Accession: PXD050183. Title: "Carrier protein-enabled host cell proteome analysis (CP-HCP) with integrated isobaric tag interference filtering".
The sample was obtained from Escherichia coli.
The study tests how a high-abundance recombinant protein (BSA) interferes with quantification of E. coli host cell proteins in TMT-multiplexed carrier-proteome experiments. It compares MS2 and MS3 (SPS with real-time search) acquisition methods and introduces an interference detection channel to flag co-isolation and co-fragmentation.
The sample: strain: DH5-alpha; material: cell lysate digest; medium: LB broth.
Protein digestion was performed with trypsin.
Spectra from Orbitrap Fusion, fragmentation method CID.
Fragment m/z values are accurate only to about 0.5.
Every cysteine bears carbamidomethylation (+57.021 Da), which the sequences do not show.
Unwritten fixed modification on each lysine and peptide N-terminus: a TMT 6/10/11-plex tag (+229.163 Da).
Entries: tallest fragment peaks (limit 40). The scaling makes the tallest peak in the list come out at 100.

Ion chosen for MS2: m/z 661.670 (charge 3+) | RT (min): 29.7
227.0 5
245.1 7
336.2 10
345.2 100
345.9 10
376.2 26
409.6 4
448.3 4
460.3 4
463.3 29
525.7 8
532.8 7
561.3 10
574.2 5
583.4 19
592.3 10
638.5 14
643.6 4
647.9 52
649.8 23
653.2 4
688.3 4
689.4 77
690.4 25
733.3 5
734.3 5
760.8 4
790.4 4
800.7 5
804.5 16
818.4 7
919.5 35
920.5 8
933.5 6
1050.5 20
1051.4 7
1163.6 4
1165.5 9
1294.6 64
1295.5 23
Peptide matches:
- AFLGDGEMDEPESK (99%)
Calculated monoisotopic mass: 1981.9709 Da
Intensity explained: 85%
Bond coverage: 11 of 13
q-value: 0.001
Source protein: Pyruvate dehydrogenase E1 component (aceE, P0AFG9)
Neutral mass: 1981.988 Da
Assigned peaks: y1 +K = 376.2, y2 +S = 463.3, y3 +E = 592.3, y4 +P = 689.4, y4^2+ = 345.2, y5 +E = 818.4, y5^2+ = 409.6, y6 +D = 933.5, y7^2+ +M = 532.8, b2 +AF = 448.3, b3 +L = 561.3, b5 +GD = 733.3, b6 +G = 790.4, b7 +E = 919.5, b7^2+ = 460.3, b8 +M = 1050.5, b8^2+ = 525.7, b9 +D = 1165.5, b9^2+ = 583.4, b10 +E = 1294.6, b10^2+ = 647.9, b12^2+ +PE = 760.8, b13^2+ +S = 804.5, y4 13C = 690.4, b7 13C = 920.5, b8 13C = 1051.4, b10 13C = 1295.5